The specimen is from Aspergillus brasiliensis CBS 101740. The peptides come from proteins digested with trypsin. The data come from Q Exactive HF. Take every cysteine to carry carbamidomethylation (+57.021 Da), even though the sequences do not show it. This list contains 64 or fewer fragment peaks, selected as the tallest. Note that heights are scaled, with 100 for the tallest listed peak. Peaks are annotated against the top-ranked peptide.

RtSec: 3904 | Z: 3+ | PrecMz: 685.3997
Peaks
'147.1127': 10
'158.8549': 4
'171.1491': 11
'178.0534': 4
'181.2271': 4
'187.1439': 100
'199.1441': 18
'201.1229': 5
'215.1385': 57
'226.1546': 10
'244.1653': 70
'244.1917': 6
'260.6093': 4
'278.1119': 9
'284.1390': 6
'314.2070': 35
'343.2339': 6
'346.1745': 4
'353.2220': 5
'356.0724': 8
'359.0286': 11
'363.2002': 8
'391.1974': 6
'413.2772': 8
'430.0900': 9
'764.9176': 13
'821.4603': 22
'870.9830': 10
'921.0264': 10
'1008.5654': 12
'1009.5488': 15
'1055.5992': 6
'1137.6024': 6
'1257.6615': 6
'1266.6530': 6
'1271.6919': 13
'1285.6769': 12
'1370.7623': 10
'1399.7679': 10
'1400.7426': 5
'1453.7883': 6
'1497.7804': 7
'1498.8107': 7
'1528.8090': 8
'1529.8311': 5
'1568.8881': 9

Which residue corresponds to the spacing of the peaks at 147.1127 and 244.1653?
The step is 97.0526; proline (P) has residue mass 97.0528 and matches it.

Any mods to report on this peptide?
No, none.

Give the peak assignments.
* 147.1127 = y1 +K
* 244.1653 = y2 +P
* 343.2339 = y3 +V
* 1271.6919 = y11
* 1370.7623 = y12 +V
* 764.9176 = y14++ +GT
* 821.4603 = y15++ +I
* 215.1385 = b2 +TI
* 314.2070 = b3 +V
* 413.2772 = b4 +V
* 226.1546 = y2-H2O
* 1453.7883 = y13-H2O
* 187.1439 = a2
* 171.1491 = internal VV-CO
* 199.1441 = internal VV
* 201.1229 = internal TV

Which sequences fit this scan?
1. TIVVIGTVTDDNRLLTVPK (prob. 99%)

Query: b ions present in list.
b2, b3 and b4.

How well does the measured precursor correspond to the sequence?
The m/z calculates to 685.4000, so the error is -0.5 ppm.

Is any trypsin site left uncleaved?
It contains 1, located after R13.

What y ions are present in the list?
y1, y2, y3, y11, y12, y14 and y15.